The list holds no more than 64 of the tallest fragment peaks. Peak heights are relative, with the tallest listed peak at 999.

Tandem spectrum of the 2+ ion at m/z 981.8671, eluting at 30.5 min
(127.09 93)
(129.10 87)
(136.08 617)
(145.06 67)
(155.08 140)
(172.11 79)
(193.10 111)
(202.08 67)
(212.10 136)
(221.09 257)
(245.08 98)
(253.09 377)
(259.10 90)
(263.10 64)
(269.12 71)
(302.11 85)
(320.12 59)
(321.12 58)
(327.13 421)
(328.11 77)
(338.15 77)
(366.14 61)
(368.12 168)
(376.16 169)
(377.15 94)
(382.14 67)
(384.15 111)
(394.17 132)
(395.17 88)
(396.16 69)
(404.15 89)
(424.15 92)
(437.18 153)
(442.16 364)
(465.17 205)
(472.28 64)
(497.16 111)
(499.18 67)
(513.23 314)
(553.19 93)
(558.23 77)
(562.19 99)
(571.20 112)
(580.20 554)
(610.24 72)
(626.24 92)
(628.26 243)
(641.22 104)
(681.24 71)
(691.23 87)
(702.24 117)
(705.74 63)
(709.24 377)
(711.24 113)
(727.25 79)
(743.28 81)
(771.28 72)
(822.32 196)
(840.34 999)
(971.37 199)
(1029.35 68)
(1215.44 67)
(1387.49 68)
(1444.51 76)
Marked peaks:
| m/z | ion |
|---|---|
| 840.34 | y7 |
| 136.08 | Y immonium |
| 580.20 | int(PDDHD) |
| 327.13 | int(PGGD) |
| 709.24 | int(PDDHDE) |
| 442.16 | int(PGGDD) |
| 513.23 | y4 |
| 221.09 | b2 |
| 628.26 | y5 |
| 465.17 | int(PDDH) |
| 971.37 | y8 |
| 822.32 | y7-18 |
| 368.12 | int(DDH) |
| 212.10 | int(GGP) |
| 571.20 | int(PGGDDE) |
| 193.10 | a2 |
| 497.16 | int(DHDE) |
| 259.10 | int(GSGG) |
| 404.15 | b5-18 |
| 743.28 | y6 |
| 328.11 | int(PDD) |
| 558.23 | b7-18 |
| 1444.51 | y13 |
| 771.28 | y14^2 |
| 269.12 | int(GGPG) |
| 1387.49 | y12 |
| 1215.44 | y10 |
| 382.14 | int(HDE) |
| 202.08 | int(GSG) |
Putative peptide: YGSGGPGGDDEMPDDHDEL (99%)
Modified residues: none
Bonds covered: 10 of 18
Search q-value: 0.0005

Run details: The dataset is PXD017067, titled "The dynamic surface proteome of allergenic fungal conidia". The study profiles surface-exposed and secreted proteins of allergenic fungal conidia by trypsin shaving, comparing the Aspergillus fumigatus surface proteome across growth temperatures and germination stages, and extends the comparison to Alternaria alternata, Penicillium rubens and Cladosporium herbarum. Conditions of this sample: organism: Alternaria alternata; material: resting conidia. Enzymatic digestion was performed using trypsin. MS instrument: Q Exactive.